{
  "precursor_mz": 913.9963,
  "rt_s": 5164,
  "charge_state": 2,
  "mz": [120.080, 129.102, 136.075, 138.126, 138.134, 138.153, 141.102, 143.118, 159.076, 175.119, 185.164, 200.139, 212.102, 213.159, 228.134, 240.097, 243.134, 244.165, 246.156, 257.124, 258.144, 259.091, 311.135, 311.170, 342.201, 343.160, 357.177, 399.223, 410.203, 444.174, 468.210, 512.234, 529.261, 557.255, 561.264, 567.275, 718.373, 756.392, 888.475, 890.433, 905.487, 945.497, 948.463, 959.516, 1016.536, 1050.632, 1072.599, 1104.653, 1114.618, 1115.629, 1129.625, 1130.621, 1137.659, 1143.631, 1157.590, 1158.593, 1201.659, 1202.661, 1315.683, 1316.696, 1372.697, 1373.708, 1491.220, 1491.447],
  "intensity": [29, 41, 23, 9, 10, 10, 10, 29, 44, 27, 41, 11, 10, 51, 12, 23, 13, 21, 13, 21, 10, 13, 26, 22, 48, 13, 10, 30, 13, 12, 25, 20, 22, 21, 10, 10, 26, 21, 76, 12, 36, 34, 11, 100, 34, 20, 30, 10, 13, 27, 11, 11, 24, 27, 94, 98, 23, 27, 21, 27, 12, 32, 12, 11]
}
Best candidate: VLELGD[+57.0215]AIAGLTLEEAR
Confidence: 70%
Also possible: none of these (30%)
Ions assigned:
* 175.12 = y1
* 246.16 = y2
* 718.37 = y6
* 888.48 = y8
* 959.52 = y9
* 1072.60 = y10
* 1143.63 = y11
* 1315.68 = y12
* 1372.70 = y13
* 213.16 = b2
* 342.20 = b3
* 185.16 = a2
* 905.49 = parent-NH3^2
* 343.16 = LGD[+57.0215] internal
* 357.18 = D[+57.0215]AI internal
* 1316.70 = y12 iso1

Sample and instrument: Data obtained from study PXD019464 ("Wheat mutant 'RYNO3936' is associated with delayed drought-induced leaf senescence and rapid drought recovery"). The sample is from Triticum aestivum. The sample: material: leaf. The proteins had been digested by trypsin. These spectra were measured on Orbitrap Fusion.